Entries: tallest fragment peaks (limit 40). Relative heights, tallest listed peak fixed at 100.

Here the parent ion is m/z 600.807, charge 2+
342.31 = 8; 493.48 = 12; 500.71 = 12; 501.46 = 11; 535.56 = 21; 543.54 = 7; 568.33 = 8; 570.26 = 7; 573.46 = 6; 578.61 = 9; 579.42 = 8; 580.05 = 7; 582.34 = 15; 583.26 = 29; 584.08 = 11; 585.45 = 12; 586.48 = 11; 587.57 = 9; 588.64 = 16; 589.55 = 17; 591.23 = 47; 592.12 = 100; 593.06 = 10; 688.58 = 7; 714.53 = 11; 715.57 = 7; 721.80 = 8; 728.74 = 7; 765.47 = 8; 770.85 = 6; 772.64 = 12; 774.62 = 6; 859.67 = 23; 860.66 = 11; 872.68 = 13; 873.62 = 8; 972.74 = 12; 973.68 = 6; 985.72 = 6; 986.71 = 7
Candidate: MPISSDLANPR 0.99
Modified residues: none
Elemental formula: C50H85N15O17S
Monoisotopic mass: 1199.5969 Da
Bonds covered: 4 of 10
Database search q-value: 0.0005
Species: Selaginella moellendorffii
Annotated peaks: 592.12 is p-H2O++ | 859.67 is y8 | 535.56 is y10++ | 972.74 is y9 | 772.64 is y7 | 860.66 is y8 M+1 | 342.31 is b3 | 973.68 is y9 M+1

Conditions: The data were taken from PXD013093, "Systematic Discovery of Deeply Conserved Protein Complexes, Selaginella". Sample source (organism): Selaginella moellendorffii. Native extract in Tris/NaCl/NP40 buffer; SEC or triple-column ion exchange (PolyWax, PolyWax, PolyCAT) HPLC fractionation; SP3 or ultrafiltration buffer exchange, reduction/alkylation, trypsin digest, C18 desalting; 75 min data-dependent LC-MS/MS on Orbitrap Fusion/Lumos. Conditions of this sample: run type: fraction series; material: green tissue; extract: native protein extract, size exclusion chromatography; fraction: SEC fraction 23. The digestion used trypsin. Measured on Orbitrap Fusion Lumos. MS2 resolution: low (0.5 m/z tolerance).